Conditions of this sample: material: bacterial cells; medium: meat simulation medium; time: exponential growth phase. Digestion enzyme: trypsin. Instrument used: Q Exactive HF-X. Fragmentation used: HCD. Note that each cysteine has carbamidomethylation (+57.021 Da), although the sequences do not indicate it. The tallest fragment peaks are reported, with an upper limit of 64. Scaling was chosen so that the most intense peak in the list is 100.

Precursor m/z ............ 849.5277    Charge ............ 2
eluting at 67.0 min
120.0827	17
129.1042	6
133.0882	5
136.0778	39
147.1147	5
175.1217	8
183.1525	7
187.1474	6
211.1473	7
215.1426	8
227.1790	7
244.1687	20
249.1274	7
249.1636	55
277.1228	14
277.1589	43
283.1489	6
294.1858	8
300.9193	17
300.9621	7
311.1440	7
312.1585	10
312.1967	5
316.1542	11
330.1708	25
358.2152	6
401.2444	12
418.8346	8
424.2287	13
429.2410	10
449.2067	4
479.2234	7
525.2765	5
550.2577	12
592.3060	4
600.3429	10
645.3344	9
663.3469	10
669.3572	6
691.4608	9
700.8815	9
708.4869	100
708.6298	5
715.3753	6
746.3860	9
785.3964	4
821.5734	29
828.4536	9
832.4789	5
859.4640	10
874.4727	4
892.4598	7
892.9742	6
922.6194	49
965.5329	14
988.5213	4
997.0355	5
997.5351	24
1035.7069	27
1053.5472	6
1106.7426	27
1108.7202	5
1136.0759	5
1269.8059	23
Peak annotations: 175.12 is y(1), 708.49 is y(6), 821.57 is y(7), 922.62 is y(8), 1035.71 is y(9), 1106.74 is y(10), 1269.81 is y(11), 215.14 is b(2), 330.17 is b(3), 429.24 is b(4), 592.31 is b(5), 663.35 is b(6), 691.46 is y(6)-NH3, 312.16 is b(3)-H2O, 645.33 is b(6)-H2O, 859.46 is b(8)-H2O, 187.15 is a(2), 401.24 is a(4), 183.15 is int(LP-CO), 211.15 is int(LP), 227.18 is int(LL), 294.19 is int(TLP-H2O), 312.20 is int(TLP), 316.15 is int(TDV), 449.21 is int(DVYA), 479.22 is int(TDVY), 136.08 is immonium Y
Proposed peptides:
1. ITDVYALTLPPLLIR | high
PTMs: none; Molecular formula: C81H136N18O21; Monoisotopic mass: 1697.0127 Da; Error: +16.5 ppm; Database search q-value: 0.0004; Observed mass: 1697.041 Da; Residues the ladder does not order: I1-T2, P10-I14